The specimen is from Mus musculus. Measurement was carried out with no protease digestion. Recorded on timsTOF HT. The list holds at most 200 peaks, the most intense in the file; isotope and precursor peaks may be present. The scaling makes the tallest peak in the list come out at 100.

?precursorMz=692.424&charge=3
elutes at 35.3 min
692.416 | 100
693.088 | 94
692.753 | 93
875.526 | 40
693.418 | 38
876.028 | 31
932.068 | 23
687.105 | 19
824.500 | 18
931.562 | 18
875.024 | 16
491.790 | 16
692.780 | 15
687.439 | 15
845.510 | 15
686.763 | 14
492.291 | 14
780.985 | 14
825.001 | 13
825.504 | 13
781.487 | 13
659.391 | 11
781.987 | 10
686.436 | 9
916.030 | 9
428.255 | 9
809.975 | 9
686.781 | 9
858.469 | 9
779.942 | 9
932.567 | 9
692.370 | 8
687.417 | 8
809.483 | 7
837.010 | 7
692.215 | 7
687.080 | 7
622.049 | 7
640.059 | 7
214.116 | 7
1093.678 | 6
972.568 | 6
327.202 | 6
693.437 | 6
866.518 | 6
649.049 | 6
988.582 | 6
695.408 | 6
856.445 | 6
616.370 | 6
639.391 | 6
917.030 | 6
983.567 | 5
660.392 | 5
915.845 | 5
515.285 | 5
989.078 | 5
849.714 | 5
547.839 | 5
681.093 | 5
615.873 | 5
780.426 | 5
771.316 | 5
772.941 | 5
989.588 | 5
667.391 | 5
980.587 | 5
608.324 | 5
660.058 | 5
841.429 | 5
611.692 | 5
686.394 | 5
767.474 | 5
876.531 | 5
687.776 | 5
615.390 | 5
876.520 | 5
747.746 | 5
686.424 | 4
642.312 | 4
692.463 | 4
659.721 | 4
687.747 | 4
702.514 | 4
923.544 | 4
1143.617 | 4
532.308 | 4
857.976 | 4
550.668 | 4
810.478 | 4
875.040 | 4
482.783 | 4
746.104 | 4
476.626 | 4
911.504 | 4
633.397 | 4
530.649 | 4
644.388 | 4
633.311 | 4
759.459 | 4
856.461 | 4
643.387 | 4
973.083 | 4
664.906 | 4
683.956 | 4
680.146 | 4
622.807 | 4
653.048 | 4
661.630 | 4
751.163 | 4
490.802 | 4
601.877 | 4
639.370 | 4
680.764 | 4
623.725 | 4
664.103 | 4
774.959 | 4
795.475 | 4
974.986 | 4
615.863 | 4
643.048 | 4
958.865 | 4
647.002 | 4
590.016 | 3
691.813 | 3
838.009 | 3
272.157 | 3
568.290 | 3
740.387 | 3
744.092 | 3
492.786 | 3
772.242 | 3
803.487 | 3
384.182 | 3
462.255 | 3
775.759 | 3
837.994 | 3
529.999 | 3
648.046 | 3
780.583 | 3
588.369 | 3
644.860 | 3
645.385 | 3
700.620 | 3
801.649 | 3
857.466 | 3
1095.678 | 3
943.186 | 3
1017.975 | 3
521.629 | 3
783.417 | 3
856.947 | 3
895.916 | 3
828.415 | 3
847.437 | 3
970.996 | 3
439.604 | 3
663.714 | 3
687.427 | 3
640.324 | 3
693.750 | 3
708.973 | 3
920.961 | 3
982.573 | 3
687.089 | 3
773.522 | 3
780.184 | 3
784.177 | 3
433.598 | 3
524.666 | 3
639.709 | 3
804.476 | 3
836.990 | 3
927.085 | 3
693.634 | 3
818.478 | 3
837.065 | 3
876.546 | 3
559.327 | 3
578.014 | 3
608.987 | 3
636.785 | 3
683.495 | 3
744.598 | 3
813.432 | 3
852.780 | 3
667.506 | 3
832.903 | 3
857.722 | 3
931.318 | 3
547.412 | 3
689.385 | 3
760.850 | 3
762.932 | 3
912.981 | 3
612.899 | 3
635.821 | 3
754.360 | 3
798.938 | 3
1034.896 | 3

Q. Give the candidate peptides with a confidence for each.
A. VNITSPVRLIHGTVGKSALL (0.90)

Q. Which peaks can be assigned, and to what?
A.
214.116 b2
327.202 b3
428.255 b4
482.783 y10-H2O^2
490.802 b9^2
491.790 y10^2
492.291 y10^2 isotope
515.285 b5
588.369 y6
615.873 b11^2
616.370 b11^2 isotope
644.388 b12^2
659.391 y19^3
659.721 y19^3 isotope
660.058 y19^3 2nd isotope
660.392 y19^3 3rd isotope
686.394 b13-NH3^2
686.424 p-H2O^3
692.416 p^3
692.753 p^3 isotope
693.088 p^3 2nd isotope
693.418 p^3 3rd isotope
772.941 b15^2
780.985 y15^2
781.487 y15^2 isotope
781.987 y15^2 2nd isotope
824.500 y16^2
825.001 y16^2 isotope
825.504 y16^2 2nd isotope
837.010 b16^2
845.510 y9
866.518 y17-NH3^2
875.024 y17^2
916.030 b18^2
931.562 y18^2
932.068 y18^2 isotope
932.567 y18^2 2nd isotope
972.568 b19^2
980.587 b9
982.573 y10
988.582 y19^2
989.078 y19^2 isotope
989.588 y19^2 2nd isotope
1093.678 b10